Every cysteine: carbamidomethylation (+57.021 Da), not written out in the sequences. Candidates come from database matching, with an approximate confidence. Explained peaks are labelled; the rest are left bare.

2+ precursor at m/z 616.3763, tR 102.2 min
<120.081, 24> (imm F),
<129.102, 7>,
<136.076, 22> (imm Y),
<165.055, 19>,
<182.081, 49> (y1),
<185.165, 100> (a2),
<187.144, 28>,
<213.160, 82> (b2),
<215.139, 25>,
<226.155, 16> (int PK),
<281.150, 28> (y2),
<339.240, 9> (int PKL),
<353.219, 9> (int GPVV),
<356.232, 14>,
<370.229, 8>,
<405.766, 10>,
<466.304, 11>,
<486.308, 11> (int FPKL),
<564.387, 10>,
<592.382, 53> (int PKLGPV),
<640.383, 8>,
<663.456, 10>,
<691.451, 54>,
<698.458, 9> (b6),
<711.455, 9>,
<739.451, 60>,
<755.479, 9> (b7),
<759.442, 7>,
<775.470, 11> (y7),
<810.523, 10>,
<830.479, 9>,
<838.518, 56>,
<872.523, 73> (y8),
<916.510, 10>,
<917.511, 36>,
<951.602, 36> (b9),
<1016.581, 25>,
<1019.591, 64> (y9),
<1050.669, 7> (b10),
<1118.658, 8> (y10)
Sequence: IVFPKLGPVVY (confident)
Precursor mass error: +0.3 ppm
Matched intensity: 59%
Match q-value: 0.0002
Protein match: E3 ubiquitin-protein ligase MARCHF5 (MARCHF5, Q9NX47)
Location: 74-84
Order taken from the database: K5-L6, P8-V9

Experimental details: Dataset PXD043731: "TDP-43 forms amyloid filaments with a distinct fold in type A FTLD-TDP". Taxon: Homo sapiens. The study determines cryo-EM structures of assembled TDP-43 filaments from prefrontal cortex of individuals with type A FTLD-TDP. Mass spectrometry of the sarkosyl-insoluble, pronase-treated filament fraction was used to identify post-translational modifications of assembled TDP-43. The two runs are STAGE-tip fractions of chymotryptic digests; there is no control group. The sample was digested using chymotrypsin. The spectra come from Orbitrap Eclipse, and fragmentation was by HCD.